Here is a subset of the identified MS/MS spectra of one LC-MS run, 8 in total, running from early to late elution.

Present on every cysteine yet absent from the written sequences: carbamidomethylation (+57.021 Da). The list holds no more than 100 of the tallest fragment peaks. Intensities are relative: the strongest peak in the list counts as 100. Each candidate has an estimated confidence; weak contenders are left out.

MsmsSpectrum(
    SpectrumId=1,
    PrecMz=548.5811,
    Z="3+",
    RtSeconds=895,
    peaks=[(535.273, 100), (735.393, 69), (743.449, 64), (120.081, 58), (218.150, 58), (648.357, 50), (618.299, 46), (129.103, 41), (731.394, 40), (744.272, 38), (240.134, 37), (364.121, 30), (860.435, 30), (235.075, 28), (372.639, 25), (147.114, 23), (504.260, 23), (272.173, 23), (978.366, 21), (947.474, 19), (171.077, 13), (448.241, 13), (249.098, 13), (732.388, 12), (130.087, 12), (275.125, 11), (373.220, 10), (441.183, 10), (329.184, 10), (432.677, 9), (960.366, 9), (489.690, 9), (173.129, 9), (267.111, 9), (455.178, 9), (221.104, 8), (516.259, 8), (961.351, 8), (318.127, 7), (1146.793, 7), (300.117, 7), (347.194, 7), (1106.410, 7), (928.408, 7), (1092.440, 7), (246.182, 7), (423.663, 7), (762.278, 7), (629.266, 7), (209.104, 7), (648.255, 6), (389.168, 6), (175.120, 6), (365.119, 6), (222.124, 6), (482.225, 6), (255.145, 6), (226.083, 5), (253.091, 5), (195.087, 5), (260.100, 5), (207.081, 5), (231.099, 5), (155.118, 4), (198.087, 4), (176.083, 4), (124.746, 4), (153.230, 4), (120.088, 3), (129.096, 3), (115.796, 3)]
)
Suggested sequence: EHN(deam)HENFSISTEAK
Reliability: 0.85
Other candidates: EHNHEN(deam)FSISTEAK, 0.10
Positional isomers that this scan does not fully resolve.
Monoisotopic mass: 1642.7223 Da
Ions assigned under the best match: {"120.081": "Imm-F", "129.103": "y1-H2O+", "130.087": "y1-NH3+", "147.114": "y1+", "218.150": "y2+", "231.099": "internal TE", "249.098": "b2-H2O+", "253.091": "internal HN(deam)", "260.100": "b4++", "267.111": "b2+", "329.184": "y3-H2O+", "347.194": "y3+", "364.121": "b3-H2O+", "372.639": "b6-H2O++", "389.168": "internal STEA", "448.241": "y4+", "455.178": "b7++", "489.690": "b8-H2O++", "535.273": "y5+", "648.357": "y6+", "735.393": "y7+", "744.272": "b6-H2O+", "762.278": "b6+", "978.366": "b8-H2O+", "1092.440": "b9-NH3+"}

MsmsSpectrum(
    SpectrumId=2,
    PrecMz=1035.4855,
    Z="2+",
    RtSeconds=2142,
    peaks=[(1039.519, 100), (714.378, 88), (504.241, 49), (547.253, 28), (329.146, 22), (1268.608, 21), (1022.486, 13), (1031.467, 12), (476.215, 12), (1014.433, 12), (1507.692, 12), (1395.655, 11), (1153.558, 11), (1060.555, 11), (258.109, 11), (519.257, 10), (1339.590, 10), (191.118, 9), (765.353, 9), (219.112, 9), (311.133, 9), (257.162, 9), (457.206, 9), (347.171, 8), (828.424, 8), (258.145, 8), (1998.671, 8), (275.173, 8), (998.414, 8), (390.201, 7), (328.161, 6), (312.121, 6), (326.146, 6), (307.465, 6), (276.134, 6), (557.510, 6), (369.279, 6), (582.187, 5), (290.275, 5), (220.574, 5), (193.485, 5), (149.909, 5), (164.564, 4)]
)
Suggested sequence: AFQEAQQNNPNNPINN(deam)QK
Reliability: 0.98
Monoisotopic mass: 2068.9562 Da
Ions assigned: {"191.118": "a2+", "219.112": "b2+", "257.162": "y2-H2O+", "258.109": "internal QE", "258.145": "y2-NH3+", "275.173": "y2+", "276.134": "internal FQ", "311.133": "internal QEA-H2O", "326.146": "internal NNP", "328.161": "internal AQQ", "329.146": "internal QEA", "347.171": "b3+", "390.201": "y3+", "457.206": "internal QEAQ", "476.215": "b4+", "504.241": "y4+", "519.257": "a5+", "547.253": "b5+", "714.378": "y6+", "828.424": "y7+", "1014.433": "b9-NH3+", "1022.486": "y9-NH3+", "1031.467": "b9+", "1039.519": "y9+", "1153.558": "y10+", "1339.590": "b12-NH3+", "1395.655": "y12+"}

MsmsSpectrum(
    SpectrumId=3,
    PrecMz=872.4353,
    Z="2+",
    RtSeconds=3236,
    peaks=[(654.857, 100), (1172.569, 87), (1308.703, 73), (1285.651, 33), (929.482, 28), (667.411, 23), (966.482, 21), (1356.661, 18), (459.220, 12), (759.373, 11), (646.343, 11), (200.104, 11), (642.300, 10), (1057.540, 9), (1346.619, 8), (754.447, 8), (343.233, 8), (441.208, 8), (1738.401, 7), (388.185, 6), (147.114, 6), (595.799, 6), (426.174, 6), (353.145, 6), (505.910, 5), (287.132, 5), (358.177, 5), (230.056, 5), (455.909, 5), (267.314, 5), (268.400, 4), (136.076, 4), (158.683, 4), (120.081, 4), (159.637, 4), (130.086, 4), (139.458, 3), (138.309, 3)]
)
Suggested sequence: TSAQAIN(deam)QAVNNLNER
Reliability: 0.90
Monoisotopic mass: 1742.8547 Da
Ions assigned: {"287.132": "y2-NH3+", "388.185": "b4+", "441.208": "b5-H2O+", "459.220": "b5+", "759.373": "y6+", "929.482": "y8+", "1057.540": "y9+", "1172.569": "y10+", "1285.651": "y11+"}

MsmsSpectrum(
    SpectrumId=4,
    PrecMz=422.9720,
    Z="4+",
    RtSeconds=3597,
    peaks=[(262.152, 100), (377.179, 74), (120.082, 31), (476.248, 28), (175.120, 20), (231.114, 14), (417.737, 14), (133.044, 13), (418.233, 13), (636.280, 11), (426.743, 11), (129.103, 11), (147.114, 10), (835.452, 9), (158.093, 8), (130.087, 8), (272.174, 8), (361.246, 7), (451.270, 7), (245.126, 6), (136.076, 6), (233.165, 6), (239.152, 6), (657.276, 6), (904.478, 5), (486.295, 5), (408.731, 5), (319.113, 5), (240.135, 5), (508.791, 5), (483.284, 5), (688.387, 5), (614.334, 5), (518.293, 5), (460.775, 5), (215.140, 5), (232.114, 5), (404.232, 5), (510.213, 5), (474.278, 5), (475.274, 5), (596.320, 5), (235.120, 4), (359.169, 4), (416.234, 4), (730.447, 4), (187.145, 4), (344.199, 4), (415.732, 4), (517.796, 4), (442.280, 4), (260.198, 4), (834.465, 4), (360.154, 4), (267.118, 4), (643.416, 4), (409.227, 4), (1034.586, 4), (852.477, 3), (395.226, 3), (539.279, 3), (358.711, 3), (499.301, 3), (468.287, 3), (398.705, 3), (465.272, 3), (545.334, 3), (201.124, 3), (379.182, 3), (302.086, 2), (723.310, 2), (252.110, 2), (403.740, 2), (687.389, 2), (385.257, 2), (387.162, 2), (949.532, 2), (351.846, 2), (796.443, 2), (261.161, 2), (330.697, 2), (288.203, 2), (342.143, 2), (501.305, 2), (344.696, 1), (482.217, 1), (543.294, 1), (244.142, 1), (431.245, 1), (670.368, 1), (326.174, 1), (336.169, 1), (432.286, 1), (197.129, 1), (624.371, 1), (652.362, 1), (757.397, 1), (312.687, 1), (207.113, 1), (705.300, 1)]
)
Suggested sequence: QKPHTLFISCVDSR isolated at M+1
Reliability: 0.99
Monoisotopic mass: 1686.8512 Da
Ions assigned: {"120.082": "Imm-F", "133.044": "Imm-C(cam)", "158.093": "y1-NH3+", "175.120": "y1+", "187.145": "internal TL-CO", "197.129": "internal TL-H2O", "201.124": "internal IS", "215.140": "internal TL", "233.165": "internal LF-CO", "235.120": "internal PH", "239.152": "b2-H2O+", "240.135": "b2-NH3+", "244.142": "y2-H2O+", "245.126": "y2-NH3+", "261.161": "internal LF", "262.152": "y2+", "336.169": "internal PHT", "344.199": "b6-H2O++", "344.696": "b6-NH3++", "359.169": "y3-H2O+", "360.154": "y3-NH3+", "377.179": "y3+", "417.737": "b7-H2O++", "418.233": "b7-NH3++", "426.743": "b7++", "474.278": "b8-H2O++", "476.248": "y4+", "483.284": "b8++", "517.796": "b9-H2O++", "518.293": "b9-H2O++ isotope", "596.320": "internal PHTLF", "636.280": "y5+", "688.387": "b6-NH3+", "705.300": "y6-H2O+", "723.310": "y6+", "834.465": "b7-H2O+", "835.452": "b7-NH3+", "852.477": "b7+", "1034.586": "b9-H2O+"}

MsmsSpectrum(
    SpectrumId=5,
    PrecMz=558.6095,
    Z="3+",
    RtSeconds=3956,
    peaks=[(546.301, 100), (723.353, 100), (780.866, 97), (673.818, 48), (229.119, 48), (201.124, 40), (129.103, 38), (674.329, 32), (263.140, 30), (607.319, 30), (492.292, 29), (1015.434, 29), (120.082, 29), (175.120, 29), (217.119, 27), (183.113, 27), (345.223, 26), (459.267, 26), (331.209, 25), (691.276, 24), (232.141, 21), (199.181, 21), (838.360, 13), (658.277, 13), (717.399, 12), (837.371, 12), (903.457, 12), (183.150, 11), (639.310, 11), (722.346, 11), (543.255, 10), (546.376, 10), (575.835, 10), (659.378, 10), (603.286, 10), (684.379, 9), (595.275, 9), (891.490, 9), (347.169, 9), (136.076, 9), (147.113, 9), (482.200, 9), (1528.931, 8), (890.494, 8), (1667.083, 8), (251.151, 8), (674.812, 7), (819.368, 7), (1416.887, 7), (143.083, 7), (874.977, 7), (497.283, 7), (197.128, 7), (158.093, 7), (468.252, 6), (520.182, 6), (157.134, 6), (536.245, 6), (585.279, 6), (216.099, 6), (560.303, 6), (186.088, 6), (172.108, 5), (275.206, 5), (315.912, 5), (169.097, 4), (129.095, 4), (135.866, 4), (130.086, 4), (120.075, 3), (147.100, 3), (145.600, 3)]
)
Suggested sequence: IDVGDRN(deam)DEISQVGR
Reliability: 0.95
Monoisotopic mass: 1672.8016 Da
Ions assigned: {"158.093": "y1-NH3+", "175.120": "y1+", "201.124": "a2+", "216.099": "internal SQ", "229.119": "b2+", "232.141": "y2+", "331.209": "y3+", "459.267": "y4+", "546.301": "y5+", "639.310": "b6-NH3+", "659.378": "y6+", "673.818": "y12++", "723.353": "y13++", "780.866": "y14++", "903.457": "y8+", "1015.434": "b9+"}

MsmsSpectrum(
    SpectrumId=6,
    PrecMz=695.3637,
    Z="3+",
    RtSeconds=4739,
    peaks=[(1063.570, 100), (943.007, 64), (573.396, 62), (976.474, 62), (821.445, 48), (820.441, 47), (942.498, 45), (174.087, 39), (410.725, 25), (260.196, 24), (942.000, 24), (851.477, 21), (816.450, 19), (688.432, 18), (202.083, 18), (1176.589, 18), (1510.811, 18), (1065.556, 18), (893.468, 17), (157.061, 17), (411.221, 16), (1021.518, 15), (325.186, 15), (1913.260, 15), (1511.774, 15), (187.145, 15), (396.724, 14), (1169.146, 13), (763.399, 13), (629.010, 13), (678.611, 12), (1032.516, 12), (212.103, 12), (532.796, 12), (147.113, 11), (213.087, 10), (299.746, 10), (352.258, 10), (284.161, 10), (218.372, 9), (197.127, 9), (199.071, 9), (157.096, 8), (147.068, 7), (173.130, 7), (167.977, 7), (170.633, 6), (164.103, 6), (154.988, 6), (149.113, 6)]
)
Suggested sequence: NSPNQRPVQPDYN(deam)TVIIK
Reliability: 0.98
Monoisotopic mass: 2083.0698 Da
Ions assigned: {"147.113": "y1+", "174.087": "a2+", "187.145": "y3++", "202.083": "b2+", "260.196": "y2+", "325.186": "internal PVQ", "573.396": "y5+", "688.432": "y6+", "851.477": "y7+", "893.468": "b8+", "942.000": "y16++", "942.498": "y16++ isotope", "943.007": "y16++ 2nd isotope", "1021.518": "b9+", "1063.570": "y9+"}

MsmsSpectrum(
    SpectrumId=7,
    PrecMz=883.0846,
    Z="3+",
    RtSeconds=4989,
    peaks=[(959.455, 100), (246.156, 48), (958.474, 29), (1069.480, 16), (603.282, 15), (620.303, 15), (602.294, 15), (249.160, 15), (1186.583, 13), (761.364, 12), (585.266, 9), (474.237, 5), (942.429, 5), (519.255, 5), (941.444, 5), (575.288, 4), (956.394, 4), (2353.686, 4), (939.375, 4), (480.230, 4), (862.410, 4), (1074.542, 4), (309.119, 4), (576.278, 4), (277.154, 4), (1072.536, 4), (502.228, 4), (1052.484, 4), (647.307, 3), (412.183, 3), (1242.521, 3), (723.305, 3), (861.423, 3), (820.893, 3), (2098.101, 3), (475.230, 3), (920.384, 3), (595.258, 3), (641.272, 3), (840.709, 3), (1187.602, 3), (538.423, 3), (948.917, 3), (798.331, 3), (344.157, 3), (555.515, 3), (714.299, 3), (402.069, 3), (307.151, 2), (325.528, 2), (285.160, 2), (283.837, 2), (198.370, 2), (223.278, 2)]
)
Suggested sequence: YLGNATPAENGGNTTNLPTNATNN(deam)AR
Reliability: 0.90
Monoisotopic mass: 2646.2270 Da
Ions assigned: {"246.156": "y2+", "249.160": "a2+", "277.154": "b2+", "344.157": "y3-NH3+", "412.183": "internal PAEN", "475.230": "y4+", "480.230": "y9++", "502.228": "b5-NH3+", "519.255": "b5+", "576.278": "y5+", "602.294": "b6-H2O+", "603.282": "b6-NH3+", "620.303": "b6+", "647.307": "y6+", "761.364": "y7+", "862.410": "y8+", "941.444": "y9-H2O+", "942.429": "y9-NH3+", "959.455": "y9+", "1072.536": "y10+", "1186.583": "y11+"}

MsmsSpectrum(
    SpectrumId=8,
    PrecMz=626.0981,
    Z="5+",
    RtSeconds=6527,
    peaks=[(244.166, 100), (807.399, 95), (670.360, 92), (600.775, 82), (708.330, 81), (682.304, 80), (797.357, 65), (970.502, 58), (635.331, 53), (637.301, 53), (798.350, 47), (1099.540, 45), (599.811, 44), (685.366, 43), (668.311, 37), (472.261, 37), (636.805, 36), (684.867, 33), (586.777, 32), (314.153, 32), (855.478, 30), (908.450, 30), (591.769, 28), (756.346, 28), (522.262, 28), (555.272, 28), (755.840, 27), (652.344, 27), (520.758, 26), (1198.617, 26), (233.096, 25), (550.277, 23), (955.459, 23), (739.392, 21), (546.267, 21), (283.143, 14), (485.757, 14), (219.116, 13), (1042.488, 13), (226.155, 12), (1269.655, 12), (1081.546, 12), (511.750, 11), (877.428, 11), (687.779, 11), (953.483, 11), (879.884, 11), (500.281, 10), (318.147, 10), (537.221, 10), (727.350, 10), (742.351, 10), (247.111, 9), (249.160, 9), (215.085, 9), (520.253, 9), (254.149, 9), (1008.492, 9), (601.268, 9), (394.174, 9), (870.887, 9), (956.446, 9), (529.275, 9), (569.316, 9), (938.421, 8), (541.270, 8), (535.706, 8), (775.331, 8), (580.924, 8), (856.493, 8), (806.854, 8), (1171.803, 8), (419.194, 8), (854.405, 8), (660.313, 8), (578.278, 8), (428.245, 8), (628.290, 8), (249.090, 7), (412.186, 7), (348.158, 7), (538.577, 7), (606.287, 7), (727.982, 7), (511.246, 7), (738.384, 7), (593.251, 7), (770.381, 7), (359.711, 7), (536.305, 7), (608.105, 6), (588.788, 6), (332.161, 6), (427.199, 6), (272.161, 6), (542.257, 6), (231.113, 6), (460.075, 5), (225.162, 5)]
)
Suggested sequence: TREITHTNSCYFTM(ox)VAVEN(deam)GKPTPMPK
Reliability: 0.99
Monoisotopic mass: 3125.4620 Da
Ions assigned: {"219.116": "internal M(ox)V-CO", "226.155": "y2-H2O+", "244.166": "y2+", "247.111": "internal M(ox)V", "249.090": "internal TM(ox)", "318.147": "internal M(ox)VA", "348.158": "internal TM(ox)V", "394.174": "internal YFT-H2O", "412.186": "internal YFT", "419.194": "internal TM(ox)VA", "427.199": "internal PTPM", "428.245": "y8++", "472.261": "y4+", "485.757": "y9++", "500.281": "b4+", "511.750": "b9-H2O++", "520.758": "b9++", "541.270": "y10-H2O++", "550.277": "y10++", "591.769": "b10-H2O++", "599.811": "y11++", "600.775": "b10++", "635.331": "y12++", "652.344": "y6-H2O+", "670.360": "y6+", "682.304": "b11++", "684.867": "y13++", "685.366": "y13++ isotope", "738.384": "b6+", "755.840": "b12++", "756.346": "b12++ isotope", "797.357": "b13-H2O++", "855.478": "y8+", "870.887": "b14-H2O++", "879.884": "b14++", "953.483": "b8+", "955.459": "y17-NH3++", "970.502": "y9+", "1081.546": "y10-H2O+", "1099.540": "y10+", "1198.617": "y11+", "1269.655": "y12+"}

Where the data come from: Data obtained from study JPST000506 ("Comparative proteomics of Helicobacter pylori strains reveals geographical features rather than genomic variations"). The protein sample was treated with trypsin for digestion.